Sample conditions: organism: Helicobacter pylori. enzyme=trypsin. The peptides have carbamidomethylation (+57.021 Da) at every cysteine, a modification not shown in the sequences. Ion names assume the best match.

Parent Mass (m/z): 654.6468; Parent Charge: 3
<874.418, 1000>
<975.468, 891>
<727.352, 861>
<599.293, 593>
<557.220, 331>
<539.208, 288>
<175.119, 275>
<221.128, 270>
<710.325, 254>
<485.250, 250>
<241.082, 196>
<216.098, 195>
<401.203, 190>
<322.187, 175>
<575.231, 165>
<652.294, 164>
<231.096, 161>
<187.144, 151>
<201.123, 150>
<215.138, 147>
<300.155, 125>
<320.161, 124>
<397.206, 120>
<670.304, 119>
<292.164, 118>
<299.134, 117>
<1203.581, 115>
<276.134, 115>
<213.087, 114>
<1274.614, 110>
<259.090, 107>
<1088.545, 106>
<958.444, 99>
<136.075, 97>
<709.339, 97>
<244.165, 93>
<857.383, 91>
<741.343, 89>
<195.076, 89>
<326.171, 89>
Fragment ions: [(175.119, "y1 +R"), (322.187, "y2 +F"), (485.250, "y3 +Y"), (599.293, "y4 +N"), (727.352, "y5 +Q"), (874.418, "y6 +F"), (975.468, "y7 +T"), (1203.581, "y9 +DI"), (1274.614, "y10 +A"), (259.090, "b2 +EE"), (575.231, "b5 +SQT"), (710.325, "y5-NH3"), (958.444, "y7-NH3"), (241.082, "b2-H2O"), (557.220, "b5-H2O"), (670.304, "b6-H2O"), (741.343, "b7-H2O"), (231.096, "a2"), (187.144, "int TL-CO"), (215.138, "int TL"), (216.098, "int SQ"), (276.134, "int FQ"), (300.155, "int LAD"), (401.203, "int TLAD"), (136.075, "Imm-Y")]
Ranked matches:
1) EESQTLADITFQNYFR 0.99
Elemental formula: C87H128N22O30 | Calculated mass: 1960.9167 Da | Mass error: +1.0 ppm | Bond coverage: 11 of 15 | Protein match: Protein translocase subunit SecA (secA, O25475) | Protein positions: 356-371 | Species: Helicobacter pylori | Neutral mass: 1960.919 Da | Order not shown by the fragments: S3-T5, D8-I9